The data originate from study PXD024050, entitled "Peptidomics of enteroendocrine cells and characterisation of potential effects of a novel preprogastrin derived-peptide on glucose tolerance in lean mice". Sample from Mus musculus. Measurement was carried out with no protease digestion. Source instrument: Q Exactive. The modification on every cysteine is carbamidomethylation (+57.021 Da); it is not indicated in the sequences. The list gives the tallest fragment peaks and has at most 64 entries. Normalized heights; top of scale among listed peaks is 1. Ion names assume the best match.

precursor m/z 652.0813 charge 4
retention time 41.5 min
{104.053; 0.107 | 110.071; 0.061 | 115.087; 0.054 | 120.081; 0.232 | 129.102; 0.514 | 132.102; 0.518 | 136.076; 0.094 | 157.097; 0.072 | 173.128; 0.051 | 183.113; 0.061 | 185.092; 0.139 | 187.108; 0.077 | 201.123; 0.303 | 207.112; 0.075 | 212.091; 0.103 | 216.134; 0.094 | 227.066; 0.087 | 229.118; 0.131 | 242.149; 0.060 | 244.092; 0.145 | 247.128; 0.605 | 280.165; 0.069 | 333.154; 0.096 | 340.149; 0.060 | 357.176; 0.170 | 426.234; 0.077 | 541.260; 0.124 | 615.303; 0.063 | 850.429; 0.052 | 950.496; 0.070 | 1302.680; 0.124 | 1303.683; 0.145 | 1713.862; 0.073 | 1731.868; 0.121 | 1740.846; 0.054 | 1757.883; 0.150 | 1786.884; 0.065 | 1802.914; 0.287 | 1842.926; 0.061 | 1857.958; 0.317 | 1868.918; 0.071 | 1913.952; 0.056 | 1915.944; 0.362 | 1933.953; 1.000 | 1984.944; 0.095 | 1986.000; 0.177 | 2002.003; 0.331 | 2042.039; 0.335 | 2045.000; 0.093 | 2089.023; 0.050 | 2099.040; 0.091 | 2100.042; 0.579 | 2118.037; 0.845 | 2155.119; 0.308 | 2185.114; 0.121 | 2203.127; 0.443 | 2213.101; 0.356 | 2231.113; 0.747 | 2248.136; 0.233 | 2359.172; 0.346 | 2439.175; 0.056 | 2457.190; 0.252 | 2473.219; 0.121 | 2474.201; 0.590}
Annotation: 132.10 (y1), 247.13 (y2), 1731.87 (b14), 1802.91 (b15), 1933.95 (b16), 2118.04 (b18), 2231.11 (b19), 2359.17 (b20), 2474.20 (b21), 229.12 (y2-H2O), 357.18 (y3-H2O), 1713.86 (b14-H2O), 1915.94 (b16-H2O), 2100.04 (b18-H2O), 2213.10 (b19-H2O), 2457.19 (b21-NH3), 207.11 (a2), 2203.13 (a19), 157.10 (int. PS-CO), 173.13 (int. SL-CO), 183.11 (int. SL-H2O), 185.09 (int. PS), 201.12 (int. SL), 216.13 (int. SK), 242.15 (int. LQ), 244.09 (int. QD), 426.23 (int. PSLQ), 541.26 (int. PSLQD), 104.05 (imm. M), 110.07 (imm. H), 120.08 (imm. F)
Sequence: FSKKSCIVHRMNKDAMPSLQDL
Conf.: probable
Mods: only the fixed ones
Elemental formula: C111H185N33O33S3
Precursor mass error: -0.5 ppm
Cleavages seen: 7 of 21
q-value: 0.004
Taxon: Mus musculus